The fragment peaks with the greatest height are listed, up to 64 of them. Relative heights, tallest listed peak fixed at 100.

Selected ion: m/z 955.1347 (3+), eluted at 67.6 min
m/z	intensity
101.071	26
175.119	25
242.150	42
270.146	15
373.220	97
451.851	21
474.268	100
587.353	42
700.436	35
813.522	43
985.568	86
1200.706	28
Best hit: SSLQYSSPAPDGC(+57.02)GEQTLGDLLLTPTR, 0.90
PTMs: carbamidomethylation on C13 | Chemical formula: C121H195N33O45S | Precursor error: +4.1 ppm | Intensity explained: 91% | Bond coverage: 7 of 26 | Neutral mass: 2862.382 Da
Ions assigned: 474.268 [y4], 373.220 [y3], 985.568 [y9], 813.522 [y7], 587.353 [y5], 242.150 [int LQ], 700.436 [y6], 101.071 [immonium Q], 175.119 [y1], 270.146 [b3-18]

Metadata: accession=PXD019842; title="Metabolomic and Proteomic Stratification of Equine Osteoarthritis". In terms of species, the sample is from Equus caballus. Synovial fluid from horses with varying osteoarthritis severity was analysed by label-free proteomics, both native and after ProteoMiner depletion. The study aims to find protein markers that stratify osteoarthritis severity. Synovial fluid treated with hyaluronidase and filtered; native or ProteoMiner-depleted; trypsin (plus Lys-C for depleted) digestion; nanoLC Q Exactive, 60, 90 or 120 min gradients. Sample details: material: synovial fluid; extract: ProteoMiner depleted. Digestion of the proteins employed trypsin. Instrument: Q Exactive.